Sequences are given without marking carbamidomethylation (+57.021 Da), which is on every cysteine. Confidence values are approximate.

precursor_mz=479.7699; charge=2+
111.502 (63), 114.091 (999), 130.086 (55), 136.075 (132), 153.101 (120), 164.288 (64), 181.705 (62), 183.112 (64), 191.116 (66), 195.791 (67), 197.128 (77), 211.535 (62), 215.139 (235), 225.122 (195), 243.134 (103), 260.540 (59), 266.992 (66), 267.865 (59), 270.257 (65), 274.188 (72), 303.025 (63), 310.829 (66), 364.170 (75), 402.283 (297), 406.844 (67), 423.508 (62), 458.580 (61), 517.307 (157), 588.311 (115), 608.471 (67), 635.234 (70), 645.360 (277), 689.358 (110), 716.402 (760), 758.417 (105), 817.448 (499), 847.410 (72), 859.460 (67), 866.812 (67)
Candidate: (ac)-VTAQDVRK
Conf.: 99%
Chemical formula: C40H71N13O14; Calculated mass: 957.5243 Da; Share of listed intensity explained: 62%; Species: Homo sapiens; Measured neutral mass: 957.525 Da; Order not shown by the fragments: V6-K8
Identified fragments:
114.09 → a1
130.09 → y1-NH3
215.14 → a2
225.12 → b2-H2O
243.13 → b2
402.28 → y3
517.31 → y4
645.36 → y5
716.40 → y6
817.45 → y7

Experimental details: The sample under study is from Homo sapiens. Digestion was done with trypsin. Fragmentation technique: HCD.